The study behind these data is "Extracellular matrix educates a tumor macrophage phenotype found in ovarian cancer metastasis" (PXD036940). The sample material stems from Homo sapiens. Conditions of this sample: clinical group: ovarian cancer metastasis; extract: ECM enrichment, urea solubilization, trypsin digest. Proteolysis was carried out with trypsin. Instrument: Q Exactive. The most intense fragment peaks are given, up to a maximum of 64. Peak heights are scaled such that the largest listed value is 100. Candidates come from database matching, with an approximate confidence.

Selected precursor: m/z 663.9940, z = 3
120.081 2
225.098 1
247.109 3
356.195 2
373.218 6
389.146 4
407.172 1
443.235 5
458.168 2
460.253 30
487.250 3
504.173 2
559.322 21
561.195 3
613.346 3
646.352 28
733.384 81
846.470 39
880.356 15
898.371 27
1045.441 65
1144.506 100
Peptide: [Gln->pyro-Glu]-QYNDGLSHFVISSVSPTR
Assignment confidence: 0.99
Calculated monoisotopic mass: 1988.9592 Da; Matched intensity: 97%; Bonds covered: 11 of 17; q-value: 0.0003; Order not shown by the fragments: Q1-N3, L6-H8, P16-R18
Fragment matches: 120.081 imm(F); 225.098 int. SH; 247.109 a2; 356.195 y3-NH3; 373.218 y3; 389.146 b3; 460.253 y4; 504.173 b4; 559.322 y5; 561.195 b5; 646.352 y6; 733.384 y7; 846.470 y8; 880.356 b8-H2O; 898.371 b8; 1045.441 b9; 1144.506 b10